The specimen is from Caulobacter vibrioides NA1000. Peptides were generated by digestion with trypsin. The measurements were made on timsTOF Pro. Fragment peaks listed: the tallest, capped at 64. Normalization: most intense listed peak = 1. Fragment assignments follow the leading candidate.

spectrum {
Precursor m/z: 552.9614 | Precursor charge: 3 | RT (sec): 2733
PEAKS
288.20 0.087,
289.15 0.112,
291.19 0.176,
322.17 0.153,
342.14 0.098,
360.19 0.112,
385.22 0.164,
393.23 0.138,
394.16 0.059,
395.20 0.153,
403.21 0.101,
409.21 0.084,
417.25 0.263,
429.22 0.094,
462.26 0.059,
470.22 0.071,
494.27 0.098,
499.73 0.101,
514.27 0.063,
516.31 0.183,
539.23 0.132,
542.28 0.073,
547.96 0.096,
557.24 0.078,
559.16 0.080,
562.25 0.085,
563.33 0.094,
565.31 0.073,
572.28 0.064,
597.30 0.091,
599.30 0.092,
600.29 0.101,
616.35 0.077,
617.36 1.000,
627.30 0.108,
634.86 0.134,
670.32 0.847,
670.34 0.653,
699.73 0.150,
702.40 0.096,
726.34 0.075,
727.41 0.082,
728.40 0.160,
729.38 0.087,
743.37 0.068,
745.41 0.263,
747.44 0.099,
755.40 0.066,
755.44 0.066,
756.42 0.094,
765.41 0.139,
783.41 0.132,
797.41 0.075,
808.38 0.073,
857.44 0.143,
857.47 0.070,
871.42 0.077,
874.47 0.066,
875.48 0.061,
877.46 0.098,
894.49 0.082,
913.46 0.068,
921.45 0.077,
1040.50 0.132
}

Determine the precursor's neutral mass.
The calculation (m/z − 1.00728) × 3 returns 1655.862 Da.

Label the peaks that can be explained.
y2 +RI (288.20); y3 +E (417.25); y4 +V (516.31); y5 +T (617.36); y6 +Q (745.41); y7 +E (874.47); y8^2+ +I (494.27); b4 (395.20); b6 +FG (599.30); b7 +A (670.32); b8 +I (783.41); b10 +EQ (1040.50); y6-H2O (727.41); y6-NH3 (728.40); y7-NH3 (857.44); y7-NH3^2+ (429.22); b8-H2O (765.41)

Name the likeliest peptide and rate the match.
GHSIFGAIEQTVERI - 0.99

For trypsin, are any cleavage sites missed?
Missed after R14; count 1.

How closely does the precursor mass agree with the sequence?
Compared with the calculated m/z (552.9616), the error amounts to -0.5 ppm.

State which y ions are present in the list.
y2, y3, y4, y5, y6, y7 and y8.

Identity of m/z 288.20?
Peak at m/z 288.20, assigned y2: the last 2 residues (RI), charge 1+.